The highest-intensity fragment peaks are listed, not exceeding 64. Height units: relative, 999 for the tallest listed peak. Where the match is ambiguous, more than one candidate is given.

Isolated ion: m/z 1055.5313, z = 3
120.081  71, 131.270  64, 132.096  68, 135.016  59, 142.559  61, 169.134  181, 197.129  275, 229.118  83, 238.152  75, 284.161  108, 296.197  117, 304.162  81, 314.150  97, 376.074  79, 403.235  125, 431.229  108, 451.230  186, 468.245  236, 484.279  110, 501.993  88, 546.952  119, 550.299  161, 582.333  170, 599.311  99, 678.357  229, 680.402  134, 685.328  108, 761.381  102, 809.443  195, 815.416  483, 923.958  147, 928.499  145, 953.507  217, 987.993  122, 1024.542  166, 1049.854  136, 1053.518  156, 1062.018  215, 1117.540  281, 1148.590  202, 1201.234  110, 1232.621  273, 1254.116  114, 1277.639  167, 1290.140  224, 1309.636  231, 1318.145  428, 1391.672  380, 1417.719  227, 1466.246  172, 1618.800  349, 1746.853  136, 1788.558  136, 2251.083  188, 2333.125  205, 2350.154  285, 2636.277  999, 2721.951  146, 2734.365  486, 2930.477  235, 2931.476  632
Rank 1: FSPVVGDIVEFEVQNINEGYIHQVFER, 0.99
Chemical formula: C145H214N36O44 | Mass error: +3.3 ppm | Intensity explained: 56% | Bonds covered: 16 of 26 | Precursor neutral mass: 3163.572 Da | Order taken from the database: F1-S2, P3-V4, G6-V9, E10-F11, E12-V13, N15-I16, G19-Y20, E26-R27
Labelled peaks: 120.081 = immonium F; 169.134 = internal PV-CO; 197.129 = internal PV; 229.118 = internal DI; 284.161 = internal SPV; 296.197 = internal PVV; 304.162 = y2; 314.150 = b3-H2O; 403.235 = a4; 431.229 = b4; 451.230 = y3; 468.245 = internal PVVGD; 550.299 = y4; 678.357 = y5; 928.499 = y7; 987.993 = y16++; 1049.854 = precursor-NH3+++; 1117.540 = y18-NH3++; 1148.590 = y9; 1277.639 = y10; 1309.636 = y22-NH3++; 1318.145 = y22++; 1391.672 = y11; 1618.800 = y13; 1746.853 = y14; 2251.083 = y18; 2333.125 = b21-NH3; 2350.154 = b21; 2734.365 = y23; 2930.477 = y25; 2931.476 = y25 isotope

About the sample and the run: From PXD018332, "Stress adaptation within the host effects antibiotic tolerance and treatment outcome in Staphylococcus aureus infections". The sample analysed here came from Staphylococcus aureus. Cleavage enzyme: trypsin. Mass spectrometer used: Q Exactive.